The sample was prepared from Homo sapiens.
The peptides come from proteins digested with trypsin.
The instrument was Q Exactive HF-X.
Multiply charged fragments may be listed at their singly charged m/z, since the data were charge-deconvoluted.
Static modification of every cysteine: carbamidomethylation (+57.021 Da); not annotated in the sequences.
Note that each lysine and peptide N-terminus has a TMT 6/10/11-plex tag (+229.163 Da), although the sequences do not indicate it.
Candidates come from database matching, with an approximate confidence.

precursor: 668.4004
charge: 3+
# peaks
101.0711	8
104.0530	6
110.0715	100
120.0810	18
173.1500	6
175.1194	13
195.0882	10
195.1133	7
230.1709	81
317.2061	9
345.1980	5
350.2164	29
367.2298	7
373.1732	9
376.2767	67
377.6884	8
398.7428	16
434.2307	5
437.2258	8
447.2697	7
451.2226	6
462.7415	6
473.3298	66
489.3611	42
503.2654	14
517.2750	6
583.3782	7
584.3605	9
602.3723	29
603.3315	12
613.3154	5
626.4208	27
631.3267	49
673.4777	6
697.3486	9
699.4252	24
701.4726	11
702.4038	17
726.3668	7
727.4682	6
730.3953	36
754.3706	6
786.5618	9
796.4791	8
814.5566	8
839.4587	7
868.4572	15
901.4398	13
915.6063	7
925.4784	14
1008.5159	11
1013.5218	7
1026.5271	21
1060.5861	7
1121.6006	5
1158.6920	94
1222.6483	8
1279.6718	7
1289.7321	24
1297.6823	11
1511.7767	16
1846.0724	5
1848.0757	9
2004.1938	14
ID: NKITQDMLQPK
Conf.: 99%
Elemental formula: C80[13C]12H158N19[15N]3O24S
Calculated monoisotopic mass: 2002.1854 Da
Precursor error: -3.0 ppm
Matched intensity: 35%
Bonds covered: 7 of 10
Residues the ladder does not order: N1-K2, Q5-D6, L8-Q9
Explained peaks: 101.07 Imm-Q | 104.05 Imm-M | 230.17 whole tag | 376.28 y1 | 473.33 y2 | 583.38 y3-H2O | 584.36 y3-NH3 | 673.48 a2 | 701.47 b2 | 786.56 a3 | 814.56 b3 | 915.61 b4 | 1158.69 b6 | 1289.73 b7